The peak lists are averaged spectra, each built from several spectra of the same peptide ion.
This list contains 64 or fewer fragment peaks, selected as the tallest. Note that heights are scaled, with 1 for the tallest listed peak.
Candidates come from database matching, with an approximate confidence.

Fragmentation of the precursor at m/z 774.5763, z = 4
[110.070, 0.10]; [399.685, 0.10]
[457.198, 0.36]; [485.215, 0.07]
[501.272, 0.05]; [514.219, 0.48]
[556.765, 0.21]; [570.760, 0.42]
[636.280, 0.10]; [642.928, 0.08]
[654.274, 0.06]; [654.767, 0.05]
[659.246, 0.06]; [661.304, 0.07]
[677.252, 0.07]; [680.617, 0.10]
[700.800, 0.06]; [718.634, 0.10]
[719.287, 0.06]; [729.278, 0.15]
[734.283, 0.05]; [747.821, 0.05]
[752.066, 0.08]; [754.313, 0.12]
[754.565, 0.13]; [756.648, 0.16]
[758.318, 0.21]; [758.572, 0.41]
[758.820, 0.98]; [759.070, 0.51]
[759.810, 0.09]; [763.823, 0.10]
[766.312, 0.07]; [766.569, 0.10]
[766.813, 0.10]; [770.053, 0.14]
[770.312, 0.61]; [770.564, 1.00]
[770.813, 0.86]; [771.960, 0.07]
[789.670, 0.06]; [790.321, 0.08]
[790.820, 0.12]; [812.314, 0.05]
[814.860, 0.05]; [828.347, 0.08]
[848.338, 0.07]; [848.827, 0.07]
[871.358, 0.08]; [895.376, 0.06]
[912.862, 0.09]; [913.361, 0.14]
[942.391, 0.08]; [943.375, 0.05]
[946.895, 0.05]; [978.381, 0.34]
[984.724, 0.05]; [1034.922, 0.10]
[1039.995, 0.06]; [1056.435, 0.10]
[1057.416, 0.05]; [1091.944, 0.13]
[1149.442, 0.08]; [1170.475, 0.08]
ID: (itraq4)-ENIC(cam)HDNIMEDIC(cam)HNNNVEDM(ox)YR
Assignment confidence: confident
Mods: an iTRAQ 4-plex tag on the N-terminus, carbamidomethylation on C4, carbamidomethylation on C13 and oxidation on M21; Bond coverage: 17 of 22
Labelled peaks:
110.070 immonium H
399.685 b5^2
457.198 b6^2
485.215 y3
501.272 b3
514.219 b7^2
570.760 b8^2
636.280 b9^2
654.274 y10^2
654.767 y10^2 isotope
661.304 b4
680.617 b15^3
700.800 b10^2
718.634 b16^3
729.278 y5
734.283 y11^2
756.648 b17^3
758.318 b11^2
758.572 p-CH4SO^4
758.820 y12-CH4SO^2
770.312 p-NH3^4
770.564 p-NH3^4 isotope
770.813 p-NH3^4 2nd isotope
789.670 b18^3
790.820 y12^2
812.314 y19^3
814.860 b12^2
828.347 y6
848.338 y13^2
848.827 y13^2 isotope
895.376 b6-H2O
912.862 y14^2
913.361 y14^2 isotope
942.391 y7
978.381 y15^2
1034.922 y16^2
1056.435 y8
1091.944 y17^2
1149.442 y18^2
1170.475 y9

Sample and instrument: Source species: Plasmodium falciparum. Note that fragmentation was by HCD.